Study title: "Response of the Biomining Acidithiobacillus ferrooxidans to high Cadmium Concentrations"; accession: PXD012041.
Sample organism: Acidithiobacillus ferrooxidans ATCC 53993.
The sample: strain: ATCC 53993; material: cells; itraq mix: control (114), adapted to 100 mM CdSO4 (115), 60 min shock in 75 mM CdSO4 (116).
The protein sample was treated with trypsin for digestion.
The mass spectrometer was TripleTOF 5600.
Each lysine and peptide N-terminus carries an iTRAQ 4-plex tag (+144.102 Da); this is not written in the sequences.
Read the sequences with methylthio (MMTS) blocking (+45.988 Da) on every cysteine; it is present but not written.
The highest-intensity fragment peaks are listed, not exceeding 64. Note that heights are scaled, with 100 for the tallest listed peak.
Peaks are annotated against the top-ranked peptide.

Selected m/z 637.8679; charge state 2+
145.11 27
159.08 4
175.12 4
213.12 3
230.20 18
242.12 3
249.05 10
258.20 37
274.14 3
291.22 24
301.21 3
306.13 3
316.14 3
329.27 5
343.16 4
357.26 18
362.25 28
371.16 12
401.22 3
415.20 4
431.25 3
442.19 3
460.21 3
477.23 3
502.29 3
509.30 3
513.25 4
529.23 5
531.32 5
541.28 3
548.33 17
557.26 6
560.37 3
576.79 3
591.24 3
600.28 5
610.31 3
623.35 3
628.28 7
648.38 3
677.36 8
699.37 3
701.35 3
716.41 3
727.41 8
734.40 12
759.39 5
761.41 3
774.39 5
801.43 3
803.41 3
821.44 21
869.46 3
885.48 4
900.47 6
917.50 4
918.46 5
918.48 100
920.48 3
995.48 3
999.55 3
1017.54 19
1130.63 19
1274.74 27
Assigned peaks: 291.22 -> y1+ +K; 362.25 -> y2+ +A; 548.33 -> y3+ +W; 734.40 -> y5+ +GE; 821.44 -> y6+ +S; 918.48 -> y7+ +P; 1017.54 -> y8+ +V; 258.20 -> b1+ +L; 357.26 -> b2+ +V; 727.41 -> b6+; 531.32 -> y3-NH3+; 803.41 -> y6-H2O+; 900.47 -> y7-H2O+; 999.55 -> y8-H2O+; 230.20 -> a1+; 329.27 -> a2+; 1274.74 -> precursor+; 371.16 -> int(PSGE)
Possible identities:
- LVPSGEWAK [99%]
Molecular formula: C54[13C]6H95N13[15N]2O15 | Calculated mass: 1273.7274 Da | Matched intensity: 64% | Order taken from the database: G5-E6